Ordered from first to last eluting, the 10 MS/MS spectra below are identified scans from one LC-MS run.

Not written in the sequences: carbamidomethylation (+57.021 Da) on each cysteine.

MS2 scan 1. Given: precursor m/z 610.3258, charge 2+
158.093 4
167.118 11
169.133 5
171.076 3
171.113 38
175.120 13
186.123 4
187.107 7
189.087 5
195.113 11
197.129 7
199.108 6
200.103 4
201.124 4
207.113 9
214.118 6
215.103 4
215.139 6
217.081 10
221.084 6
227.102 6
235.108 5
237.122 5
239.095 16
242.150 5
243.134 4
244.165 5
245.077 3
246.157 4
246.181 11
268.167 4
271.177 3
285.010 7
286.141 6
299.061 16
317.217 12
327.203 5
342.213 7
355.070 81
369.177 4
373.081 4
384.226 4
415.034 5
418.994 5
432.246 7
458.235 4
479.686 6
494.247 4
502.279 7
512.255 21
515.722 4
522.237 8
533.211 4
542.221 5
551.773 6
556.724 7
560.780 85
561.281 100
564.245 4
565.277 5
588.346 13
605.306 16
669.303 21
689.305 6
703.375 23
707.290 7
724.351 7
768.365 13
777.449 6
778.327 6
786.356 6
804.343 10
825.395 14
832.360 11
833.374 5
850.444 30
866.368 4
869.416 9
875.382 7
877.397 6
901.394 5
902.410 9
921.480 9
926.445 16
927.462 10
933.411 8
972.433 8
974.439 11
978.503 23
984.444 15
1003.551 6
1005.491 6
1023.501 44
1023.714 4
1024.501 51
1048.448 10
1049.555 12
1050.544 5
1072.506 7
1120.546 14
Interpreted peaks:
y1 175.120
y5 588.346
y6 703.375
y7 850.444
y8 921.480
y9 978.503
b2 171.113
b3 242.150
b9 833.374
y1-NH3 158.093
y2-NH3 271.177
Candidate: GLAGAFN(deam)SNVIR (98%)
Elemental formula: C53H86N16O17
Precursor error: +1.1 ppm
Backbone bonds with an ion: 8 of 11
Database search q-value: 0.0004

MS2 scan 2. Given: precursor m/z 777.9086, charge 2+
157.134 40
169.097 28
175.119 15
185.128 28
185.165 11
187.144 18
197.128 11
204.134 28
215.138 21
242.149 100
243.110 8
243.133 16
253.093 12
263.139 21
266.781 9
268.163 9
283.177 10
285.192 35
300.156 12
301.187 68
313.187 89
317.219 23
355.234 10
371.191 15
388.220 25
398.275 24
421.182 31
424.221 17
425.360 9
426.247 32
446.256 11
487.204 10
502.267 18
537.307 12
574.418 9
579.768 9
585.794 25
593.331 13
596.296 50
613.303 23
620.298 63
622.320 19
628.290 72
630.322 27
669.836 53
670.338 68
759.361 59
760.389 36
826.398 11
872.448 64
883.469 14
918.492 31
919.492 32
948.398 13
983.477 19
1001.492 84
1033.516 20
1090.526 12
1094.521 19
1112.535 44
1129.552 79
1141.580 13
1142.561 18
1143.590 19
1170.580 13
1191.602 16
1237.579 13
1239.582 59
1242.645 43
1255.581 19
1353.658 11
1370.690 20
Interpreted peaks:
y2 204.134
y3 301.187
y4 388.220
y5 502.267
y6 630.322
y7 759.361
y8 872.448
y9 1001.492
y10 1129.552
y11 1242.645
y13 1370.690
b2 185.128
b3 242.149
b4 313.187
y3-H2O 283.177
y4-NH3 371.191
y9-H2O 983.477
y13-NH3 1353.658
b6-NH3 537.307
a2 157.134
a4 285.192
internal EL-CO 215.138
internal QN 243.110
internal EL 243.133
internal LGAL 355.234
Candidate: ALGALQELEQNSPGK (99%)
Elemental formula: C66H111N19O24
Precursor error: -1.5 ppm
Backbone bonds with an ion: 12 of 14
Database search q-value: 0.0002
Termini: one end was not made by the enzyme

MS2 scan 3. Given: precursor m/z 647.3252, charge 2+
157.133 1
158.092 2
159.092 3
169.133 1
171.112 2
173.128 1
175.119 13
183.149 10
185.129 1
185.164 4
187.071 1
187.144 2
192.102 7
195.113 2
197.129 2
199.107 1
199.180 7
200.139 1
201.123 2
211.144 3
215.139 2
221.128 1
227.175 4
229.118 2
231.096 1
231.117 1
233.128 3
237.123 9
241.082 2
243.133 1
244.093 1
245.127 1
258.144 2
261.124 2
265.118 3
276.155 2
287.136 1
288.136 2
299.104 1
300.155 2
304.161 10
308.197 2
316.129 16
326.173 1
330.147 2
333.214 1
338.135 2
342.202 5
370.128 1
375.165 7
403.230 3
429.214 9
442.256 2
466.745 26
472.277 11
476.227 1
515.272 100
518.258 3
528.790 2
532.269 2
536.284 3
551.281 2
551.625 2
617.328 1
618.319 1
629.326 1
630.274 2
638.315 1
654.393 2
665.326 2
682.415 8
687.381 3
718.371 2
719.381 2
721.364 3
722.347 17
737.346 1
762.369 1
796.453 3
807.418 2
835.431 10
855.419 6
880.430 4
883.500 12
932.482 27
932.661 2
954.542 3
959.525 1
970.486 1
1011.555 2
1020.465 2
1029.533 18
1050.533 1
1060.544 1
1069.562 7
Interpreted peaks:
y1 175.119
y4 536.284
y5 665.326
y6 722.347
y7 835.431
y8 932.482
y8²⁺ 466.745
y9 1029.533
y9²⁺ 515.272
b2 265.118
b6 629.326
y1-NH3 158.092
a2 237.123
internal IG 171.112
internal PI-CO 183.149
internal GE 187.071
internal PP 195.113
internal TP 199.107
internal PI 211.144
internal IGE 300.155
internal PPI 308.197
Candidate: YTPPIGEFVDR (99%)
Elemental formula: C60H88N14O18
Precursor error: -3.3 ppm
Backbone bonds with an ion: 7 of 10
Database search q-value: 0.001
Termini: one end was not made by the enzyme

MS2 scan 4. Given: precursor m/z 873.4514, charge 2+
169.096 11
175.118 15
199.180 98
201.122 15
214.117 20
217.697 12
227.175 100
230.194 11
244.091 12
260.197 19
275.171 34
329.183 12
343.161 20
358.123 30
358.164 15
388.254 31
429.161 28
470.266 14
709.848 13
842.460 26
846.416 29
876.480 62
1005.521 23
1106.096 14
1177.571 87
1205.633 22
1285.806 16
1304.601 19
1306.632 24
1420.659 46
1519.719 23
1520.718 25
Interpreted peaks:
y3 275.171
y4 388.254
y8 876.480
y9 1005.521
y11 1177.571
y13 1420.659
y14 1519.719
b2 227.175
y2-NH3 201.122
a2 199.180
internal VN 214.117
internal NE 244.091
internal VNE 343.161
y14 isotope 1520.718
Candidate: IIVNEGDEPDYLIGAK (99%)
Elemental formula: C78H124N18O27
Precursor error: -0.0 ppm
Backbone bonds with an ion: 7 of 15
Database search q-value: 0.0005
Termini: one end was not made by the enzyme

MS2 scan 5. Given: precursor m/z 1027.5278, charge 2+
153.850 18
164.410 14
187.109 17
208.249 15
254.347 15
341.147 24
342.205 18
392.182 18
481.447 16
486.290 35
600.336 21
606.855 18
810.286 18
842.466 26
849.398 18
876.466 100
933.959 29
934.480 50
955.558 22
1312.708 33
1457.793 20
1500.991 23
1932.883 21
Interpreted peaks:
y4 486.290
y5 600.336
y7 842.466
y8 955.558
y11 1312.708
y15²⁺ 876.466
y16²⁺ 933.959
b2 187.109
internal PDQ 341.147
internal DIL 342.205
Candidate: SVDPDQVEDILNKNPEIK isolated at M+1 (90%)
Elemental formula: C88H145N23O33
Backbone bonds with an ion: 7 of 17
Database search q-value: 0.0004

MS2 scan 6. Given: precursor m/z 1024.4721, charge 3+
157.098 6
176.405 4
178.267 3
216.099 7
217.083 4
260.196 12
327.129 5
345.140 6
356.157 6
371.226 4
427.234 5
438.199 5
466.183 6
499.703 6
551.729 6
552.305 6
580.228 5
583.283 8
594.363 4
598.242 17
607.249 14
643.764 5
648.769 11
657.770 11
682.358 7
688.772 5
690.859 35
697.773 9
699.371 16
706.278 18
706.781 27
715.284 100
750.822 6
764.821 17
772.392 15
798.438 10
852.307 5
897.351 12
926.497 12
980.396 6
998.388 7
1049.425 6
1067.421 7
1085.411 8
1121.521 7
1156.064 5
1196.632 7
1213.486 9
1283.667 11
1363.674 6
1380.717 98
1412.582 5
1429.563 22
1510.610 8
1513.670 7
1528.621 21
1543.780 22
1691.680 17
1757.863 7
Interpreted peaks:
y2 260.196
y4 552.305
y5 699.371
y6 798.438
y7 926.497
y10 1196.632
y11 1283.667
y12 1380.717
y12²⁺ 690.859
y13 1543.780
y13²⁺ 772.392
y15 1757.863
b3 466.183
b4 580.228
b7 897.351
b8 998.388
b8²⁺ 499.703
b9 1085.411
b10 1213.486
b10²⁺ 607.249
b11²⁺ 657.770
b12 1429.563
b12²⁺ 715.284
b13 1528.621
b13²⁺ 764.821
b14 1691.680
y3-H2O 371.226
y12-NH3 1363.674
b8-H2O 980.396
b9-H2O 1067.421
b10-H2O²⁺ 598.242
b11-H2O²⁺ 648.769
b12-H2O²⁺ 706.278
b12-NH3²⁺ 706.781
b13-H2O 1510.610
internal NT 216.099
internal TD 217.083
internal QTD-H2O 327.129
internal QTD 345.140
internal PSGN 356.157
internal PSGNVQ 583.283
Candidate: (fo)-HYHNTTDTSQTDVYPSGNVQVFYELK (90%)
Elemental formula: C136H195N35O47
Precursor error: +0.0 ppm
Backbone bonds with an ion: 17 of 25
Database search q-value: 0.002

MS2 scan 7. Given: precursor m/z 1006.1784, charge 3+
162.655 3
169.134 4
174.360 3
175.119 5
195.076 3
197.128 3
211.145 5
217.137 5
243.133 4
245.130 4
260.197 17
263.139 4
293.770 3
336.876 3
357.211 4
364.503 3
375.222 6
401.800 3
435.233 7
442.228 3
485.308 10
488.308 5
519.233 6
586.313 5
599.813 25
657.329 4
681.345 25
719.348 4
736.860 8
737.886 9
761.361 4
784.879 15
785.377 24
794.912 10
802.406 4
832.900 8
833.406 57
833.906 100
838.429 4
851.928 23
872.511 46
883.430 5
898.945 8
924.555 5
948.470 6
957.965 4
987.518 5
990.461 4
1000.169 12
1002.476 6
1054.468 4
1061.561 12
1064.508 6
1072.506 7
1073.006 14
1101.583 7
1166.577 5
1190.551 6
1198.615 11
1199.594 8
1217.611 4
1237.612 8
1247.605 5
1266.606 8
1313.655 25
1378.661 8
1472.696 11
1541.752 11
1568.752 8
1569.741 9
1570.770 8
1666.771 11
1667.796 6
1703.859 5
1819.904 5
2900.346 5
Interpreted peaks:
y2 260.197
y3 375.222
y4 488.308
y8 872.511
y9 987.518
y10 1101.583
y12 1313.655
y12²⁺ 657.329
y14 1541.752
y22²⁺ 1237.612
b5 485.308
b10 948.470
b11 1061.561
b12 1198.615
b12²⁺ 599.813
b13²⁺ 681.345
b14²⁺ 737.886
b15²⁺ 794.912
b16²⁺ 851.928
b18²⁺ 957.965
b20²⁺ 1072.506
b26²⁺ 1378.661
y3-H2O 357.211
y11-NH3 1199.594
b9-NH3 802.406
b15-H2O 1570.770
p-NH3³⁺ 1000.169
internal EL 243.133
b20²⁺ isotope 1073.006
Candidate: KGVSIGGYGELHYINNPDNDPSSIIDLK isolated at M+1 (99%)
Elemental formula: C133H207N35O45
Backbone bonds with an ion: 15 of 27
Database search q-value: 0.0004

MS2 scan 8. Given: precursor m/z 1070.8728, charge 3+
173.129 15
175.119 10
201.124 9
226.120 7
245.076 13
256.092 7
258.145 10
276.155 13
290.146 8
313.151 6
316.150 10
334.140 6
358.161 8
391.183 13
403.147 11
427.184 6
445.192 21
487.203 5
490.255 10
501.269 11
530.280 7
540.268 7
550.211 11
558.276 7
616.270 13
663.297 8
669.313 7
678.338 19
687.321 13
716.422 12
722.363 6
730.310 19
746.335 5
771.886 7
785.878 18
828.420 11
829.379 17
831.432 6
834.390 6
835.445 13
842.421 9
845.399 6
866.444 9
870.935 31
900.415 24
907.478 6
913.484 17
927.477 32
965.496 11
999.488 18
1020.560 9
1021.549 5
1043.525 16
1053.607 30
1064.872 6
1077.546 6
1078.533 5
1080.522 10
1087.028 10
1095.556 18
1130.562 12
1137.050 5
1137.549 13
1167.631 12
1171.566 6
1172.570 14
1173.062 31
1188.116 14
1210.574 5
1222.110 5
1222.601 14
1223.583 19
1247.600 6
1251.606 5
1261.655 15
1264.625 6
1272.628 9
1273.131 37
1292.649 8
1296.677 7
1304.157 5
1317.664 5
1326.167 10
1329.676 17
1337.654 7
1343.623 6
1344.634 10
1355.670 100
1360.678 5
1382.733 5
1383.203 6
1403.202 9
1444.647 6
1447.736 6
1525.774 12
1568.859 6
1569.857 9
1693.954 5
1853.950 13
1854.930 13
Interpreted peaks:
y2 276.155
y3 391.183
y4 490.255
y6 716.422
y9 1043.525
y10 1130.562
y12 1355.670
y12²⁺ 678.338
y14 1525.774
y18²⁺ 965.496
y20²⁺ 1095.556
y22²⁺ 1188.116
y23²⁺ 1261.655
y24²⁺ 1326.167
y25²⁺ 1382.733
b2 201.124
b3 316.150
b4 445.192
b5 558.276
b6 687.321
b7 834.390
b14²⁺ 785.878
b15²⁺ 842.421
b16²⁺ 870.935
b17 1853.950
b17²⁺ 927.477
y2-H2O 258.145
y12-H2O 1337.654
y24-NH3²⁺ 1317.664
b4-H2O 427.184
b5-H2O 540.268
b6-H2O 669.313
a2 173.129
a5 530.280
internal PQ 226.120
internal DE 245.076
internal PQS 313.151
internal EFG 334.140
internal LDE 358.161
internal DELE 487.203
Candidate: SLDELEFGKPYGPHLGIPQSPDDLLVDEK isolated at M+2 (99%)
Elemental formula: C145H222N34O48
Backbone bonds with an ion: 18 of 28
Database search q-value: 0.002

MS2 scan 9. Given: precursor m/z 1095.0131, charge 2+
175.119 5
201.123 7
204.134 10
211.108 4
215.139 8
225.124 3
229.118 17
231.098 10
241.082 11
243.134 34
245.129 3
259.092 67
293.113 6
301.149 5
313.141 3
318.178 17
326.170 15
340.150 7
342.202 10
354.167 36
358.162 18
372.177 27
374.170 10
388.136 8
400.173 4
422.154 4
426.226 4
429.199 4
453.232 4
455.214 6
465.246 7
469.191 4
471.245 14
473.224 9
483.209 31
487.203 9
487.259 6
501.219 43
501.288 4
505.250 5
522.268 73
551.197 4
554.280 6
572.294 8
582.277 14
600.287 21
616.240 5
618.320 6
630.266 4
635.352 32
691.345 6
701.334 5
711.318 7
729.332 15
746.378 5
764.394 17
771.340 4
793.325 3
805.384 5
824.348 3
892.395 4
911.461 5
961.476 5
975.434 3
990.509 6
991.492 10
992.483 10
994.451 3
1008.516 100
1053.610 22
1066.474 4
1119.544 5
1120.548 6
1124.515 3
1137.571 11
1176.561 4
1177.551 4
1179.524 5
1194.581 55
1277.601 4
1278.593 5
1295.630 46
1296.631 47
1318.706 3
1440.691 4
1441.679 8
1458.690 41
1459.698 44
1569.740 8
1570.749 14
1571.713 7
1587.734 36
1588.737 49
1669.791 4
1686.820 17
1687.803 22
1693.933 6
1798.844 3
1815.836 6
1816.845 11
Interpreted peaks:
y2 204.134
y3 318.178
y4 465.246
y5 522.268
y6 635.352
y7 764.394
y8 911.461
y9 1008.516
y11 1194.581
y12 1295.630
y13 1458.690
y14 1587.734
y16 1815.836
b2 259.092
b3 372.177
b4 501.219
b5 600.287
b6 729.332
b7 892.395
y3-NH3 301.149
y6-NH3 618.320
y7-H2O 746.378
y9-H2O 990.509
y9-NH3 991.492
y10-H2O 1119.544
y11-H2O 1176.561
y11-NH3 1177.551
y12-NH3 1278.593
y13-H2O 1440.691
y15-NH3 1669.791
b2-H2O 241.082
b3-H2O 354.167
b4-H2O 483.209
b5-H2O 582.277
b6-H2O 711.318
b8-H2O 975.434
a2 231.098
a4 473.224
a5 572.294
a6 701.334
internal EV-CO 201.123
internal EV-H2O 211.108
internal EI-CO 215.139
internal EI-H2O 225.124
internal EV 229.118
internal EI 243.134
internal PF 245.129
internal EY 293.113
internal EVE-H2O 340.150
internal IEV 342.202
internal EVE 358.162
internal EPF 374.170
internal EIEV 471.245
internal PFEI 487.259
internal PFEIGF 691.345
y10-H2O isotope 1120.548
y12 isotope 1296.631
y13 isotope 1459.698
y14 isotope 1588.737
y16 isotope 1816.845
Candidate: EEIEVEYTGEPFEIGFNGK isolated at M+2 (99%)
Elemental formula: C99H143N21O35
Backbone bonds with an ion: 15 of 18
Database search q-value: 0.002

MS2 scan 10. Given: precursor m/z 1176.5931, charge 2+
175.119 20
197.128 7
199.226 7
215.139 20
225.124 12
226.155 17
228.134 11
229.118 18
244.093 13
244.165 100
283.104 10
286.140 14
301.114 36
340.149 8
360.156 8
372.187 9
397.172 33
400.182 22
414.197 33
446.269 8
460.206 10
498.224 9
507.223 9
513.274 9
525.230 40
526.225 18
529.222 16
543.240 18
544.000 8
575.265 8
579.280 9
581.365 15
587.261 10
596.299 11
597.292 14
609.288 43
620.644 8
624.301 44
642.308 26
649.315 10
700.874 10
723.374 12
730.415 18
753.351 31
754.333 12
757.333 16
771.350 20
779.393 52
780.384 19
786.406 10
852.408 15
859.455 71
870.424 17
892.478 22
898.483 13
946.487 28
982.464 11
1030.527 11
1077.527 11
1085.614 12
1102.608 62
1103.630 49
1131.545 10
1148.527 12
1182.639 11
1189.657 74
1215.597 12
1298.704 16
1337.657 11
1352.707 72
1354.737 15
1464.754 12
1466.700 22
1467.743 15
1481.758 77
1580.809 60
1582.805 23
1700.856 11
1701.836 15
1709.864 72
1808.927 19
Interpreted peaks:
y2 244.165
y5 609.288
y7 779.393
y8 892.478
y10 1102.608
y11 1189.657
y12 1352.707
y13 1481.758
y14 1580.809
y15 1709.864
y16 1808.927
b5 543.240
b6 642.308
b7 771.350
b8 870.424
y2-H2O 226.155
b2-H2O 225.124
b4-H2O 397.172
b5-H2O 525.230
b6-H2O 624.301
b7-NH3 754.333
b8-H2O 852.408
a2 215.139
internal QV 228.134
internal VE 229.118
internal DQ 244.093
internal IGD 286.140
internal GDQ 301.114
internal GDQV 400.182
internal IGDQ 414.197
internal PLLGLS 581.365
Candidate: EIGDQVEVEYSPLLGLSYDPK isolated at M+1 (99%)
Elemental formula: C106H163N23O37
Backbone bonds with an ion: 11 of 20
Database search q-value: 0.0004

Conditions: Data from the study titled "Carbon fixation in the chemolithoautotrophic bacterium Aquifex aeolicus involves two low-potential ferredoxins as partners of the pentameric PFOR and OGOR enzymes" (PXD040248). In terms of species, the sample is from Aquifex aeolicus. Sample conditions: strain: VF5; material: cells; medium: SME mineral medium with thiosulfate under H2/CO2; time: late exponential phase; extract: total protein extract (5% SDS), S-Trap digestion. Digestion protease: trypsin. Which instrument and fragmentation? Q Exactive and HCD.